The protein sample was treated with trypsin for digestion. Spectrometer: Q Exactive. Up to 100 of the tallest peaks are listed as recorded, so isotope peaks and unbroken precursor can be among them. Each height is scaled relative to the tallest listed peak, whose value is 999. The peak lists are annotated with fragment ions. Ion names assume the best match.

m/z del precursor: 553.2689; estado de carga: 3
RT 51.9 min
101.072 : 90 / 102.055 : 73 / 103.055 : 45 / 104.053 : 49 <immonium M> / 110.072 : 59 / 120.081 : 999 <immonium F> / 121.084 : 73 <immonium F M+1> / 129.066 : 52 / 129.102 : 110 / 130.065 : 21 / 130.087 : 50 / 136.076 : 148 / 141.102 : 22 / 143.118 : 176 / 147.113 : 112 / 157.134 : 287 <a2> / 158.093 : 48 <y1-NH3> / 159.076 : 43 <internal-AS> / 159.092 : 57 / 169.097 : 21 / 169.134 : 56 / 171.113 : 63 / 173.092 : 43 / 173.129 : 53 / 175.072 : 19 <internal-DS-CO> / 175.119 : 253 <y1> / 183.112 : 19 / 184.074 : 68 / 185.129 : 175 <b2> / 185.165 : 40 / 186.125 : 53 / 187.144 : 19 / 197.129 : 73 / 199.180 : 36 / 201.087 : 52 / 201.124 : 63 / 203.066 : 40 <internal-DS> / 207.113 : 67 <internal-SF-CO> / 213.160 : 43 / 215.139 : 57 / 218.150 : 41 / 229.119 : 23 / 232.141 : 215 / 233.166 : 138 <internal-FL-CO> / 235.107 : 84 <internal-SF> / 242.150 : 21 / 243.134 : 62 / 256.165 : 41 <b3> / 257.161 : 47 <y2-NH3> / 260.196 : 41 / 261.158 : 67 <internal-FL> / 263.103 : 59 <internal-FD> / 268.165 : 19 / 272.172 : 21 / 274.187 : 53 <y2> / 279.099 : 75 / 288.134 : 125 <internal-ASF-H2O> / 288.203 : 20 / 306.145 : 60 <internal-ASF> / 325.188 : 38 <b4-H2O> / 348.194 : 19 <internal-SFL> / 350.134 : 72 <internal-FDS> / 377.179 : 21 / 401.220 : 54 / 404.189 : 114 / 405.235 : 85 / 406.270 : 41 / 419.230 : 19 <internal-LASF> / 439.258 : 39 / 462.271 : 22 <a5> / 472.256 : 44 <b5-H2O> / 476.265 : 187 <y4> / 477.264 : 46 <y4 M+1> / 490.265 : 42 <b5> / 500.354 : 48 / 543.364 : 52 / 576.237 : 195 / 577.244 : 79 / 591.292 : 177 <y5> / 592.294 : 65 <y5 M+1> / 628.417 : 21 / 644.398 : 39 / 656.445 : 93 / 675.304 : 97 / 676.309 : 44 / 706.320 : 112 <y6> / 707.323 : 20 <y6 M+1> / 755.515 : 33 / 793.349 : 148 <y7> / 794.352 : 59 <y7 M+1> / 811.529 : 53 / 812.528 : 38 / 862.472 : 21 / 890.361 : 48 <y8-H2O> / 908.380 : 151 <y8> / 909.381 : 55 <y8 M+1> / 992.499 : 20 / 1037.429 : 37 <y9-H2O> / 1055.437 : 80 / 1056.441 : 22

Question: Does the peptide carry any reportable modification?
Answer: No reportable modification.

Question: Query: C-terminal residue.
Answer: Arginine, symbol R.

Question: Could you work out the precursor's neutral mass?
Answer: 1656.785 Da. Working: subtract the proton mass 1.00728 from the m/z, then multiply by 3.

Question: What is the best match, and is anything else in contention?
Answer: ALASFLFDSDDAMVR - confident

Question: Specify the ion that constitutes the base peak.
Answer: It is immonium F at m/z 120.081: the immonium ion of phenylalanine.

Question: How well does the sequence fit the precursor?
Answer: The mass error is +1.9 ppm, as the calculated m/z is 553.2679.